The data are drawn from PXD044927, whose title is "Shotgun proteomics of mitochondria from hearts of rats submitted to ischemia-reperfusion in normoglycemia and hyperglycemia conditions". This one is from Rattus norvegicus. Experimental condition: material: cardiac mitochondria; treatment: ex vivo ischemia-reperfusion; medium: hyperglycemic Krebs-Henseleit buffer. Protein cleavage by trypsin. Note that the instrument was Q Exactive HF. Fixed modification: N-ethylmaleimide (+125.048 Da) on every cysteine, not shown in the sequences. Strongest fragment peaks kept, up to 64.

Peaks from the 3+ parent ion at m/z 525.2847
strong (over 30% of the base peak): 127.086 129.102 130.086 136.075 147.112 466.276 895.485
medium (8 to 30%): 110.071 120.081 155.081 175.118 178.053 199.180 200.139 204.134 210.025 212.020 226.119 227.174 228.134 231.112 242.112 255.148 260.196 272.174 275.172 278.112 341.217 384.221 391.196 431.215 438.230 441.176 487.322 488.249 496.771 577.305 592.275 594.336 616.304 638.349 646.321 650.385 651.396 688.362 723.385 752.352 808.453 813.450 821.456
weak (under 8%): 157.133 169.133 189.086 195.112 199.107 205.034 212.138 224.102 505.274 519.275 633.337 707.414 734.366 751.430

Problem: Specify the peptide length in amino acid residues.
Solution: Length: 12 residues.

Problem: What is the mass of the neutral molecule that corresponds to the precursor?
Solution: 1572.832 Da, the result of (m/z minus 1.00728) times 3.

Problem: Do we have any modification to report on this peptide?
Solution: Nope.

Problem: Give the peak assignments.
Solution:
mz,ion
147.112,y1
260.196,y2
487.322,y4
650.385,y5
813.450,y6
723.385,y11 2+
505.274,b4
633.337,b5
129.102,y1-H2O
130.086,y1-NH3
488.249,b4-NH3
616.304,b5-NH3
592.275,b9-H2O 2+
519.275,parent-H2O 3+
341.217,NIL internal
391.196,YNI internal
441.176,YYN internal
120.081,immonium F
136.075,immonium Y

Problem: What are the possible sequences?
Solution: QFKTQQYYNILK - almost certain
Probable co-eluting peptide: GPSGLLSYAGK [z=2] - b2 155.081, y2 204.134, b3 242.112, y3 275.172, y4 438.230, y6 638.349, y7 751.430, y8 808.453, y9 895.485